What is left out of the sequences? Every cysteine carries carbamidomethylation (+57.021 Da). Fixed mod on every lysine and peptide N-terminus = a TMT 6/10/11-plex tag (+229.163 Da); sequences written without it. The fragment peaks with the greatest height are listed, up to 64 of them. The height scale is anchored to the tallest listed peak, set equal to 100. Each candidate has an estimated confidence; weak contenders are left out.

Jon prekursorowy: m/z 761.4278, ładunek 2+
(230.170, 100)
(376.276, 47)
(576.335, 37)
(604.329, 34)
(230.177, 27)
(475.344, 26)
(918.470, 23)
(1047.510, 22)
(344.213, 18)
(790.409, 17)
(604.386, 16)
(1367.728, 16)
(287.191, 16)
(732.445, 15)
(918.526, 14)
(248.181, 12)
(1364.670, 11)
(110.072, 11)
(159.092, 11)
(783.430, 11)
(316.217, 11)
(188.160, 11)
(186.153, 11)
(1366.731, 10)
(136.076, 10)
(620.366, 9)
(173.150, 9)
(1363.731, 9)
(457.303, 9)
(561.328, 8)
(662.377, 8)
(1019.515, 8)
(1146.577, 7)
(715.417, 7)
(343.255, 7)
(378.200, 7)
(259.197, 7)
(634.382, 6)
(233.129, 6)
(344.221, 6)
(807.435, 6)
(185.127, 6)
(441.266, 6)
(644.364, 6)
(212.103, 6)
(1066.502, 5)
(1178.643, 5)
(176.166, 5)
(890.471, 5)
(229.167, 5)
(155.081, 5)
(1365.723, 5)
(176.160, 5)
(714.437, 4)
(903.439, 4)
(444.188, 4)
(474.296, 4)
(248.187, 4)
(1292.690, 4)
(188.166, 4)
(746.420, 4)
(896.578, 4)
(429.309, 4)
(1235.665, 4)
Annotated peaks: y1 at 376.276; y2 at 475.344; y3 at 604.386; y4 at 732.445; y5 at 918.526; y7 at 1178.643; y8 at 1235.665; b1 at 287.191; b2 at 344.213; b3 at 441.266; b4 at 604.329; b5 at 790.409; b6 at 918.470; b7 at 1047.510; b8 at 1146.577; y4-H2O at 714.437; y4-NH3 at 715.417; a1 at 259.197; a2 at 316.217; a4 at 576.335; a6 at 890.471; a7 at 1019.515; GP internal at 155.081; WQE internal at 444.188; imm Y at 136.076; imm W at 159.092; tag ion at 230.170
Proposed sequence: GGPYWQEVK - 99%
Mods: only the fixed ones | Chemical formula: C66[13C]8H110N14[15N]2O18 | Error: +1.1 ppm | Backbone bonds with an ion: 8 of 8 | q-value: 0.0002 | Precursor neutral mass: 1520.841 Da | Order taken from the database: none

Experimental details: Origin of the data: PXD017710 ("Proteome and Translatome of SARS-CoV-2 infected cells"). This one is from Homo sapiens. Sample details: run type: fraction series; material: cells; fraction: 5. The proteins had been digested by trypsin. Spectra from Q Exactive HF, fragmentation method HCD.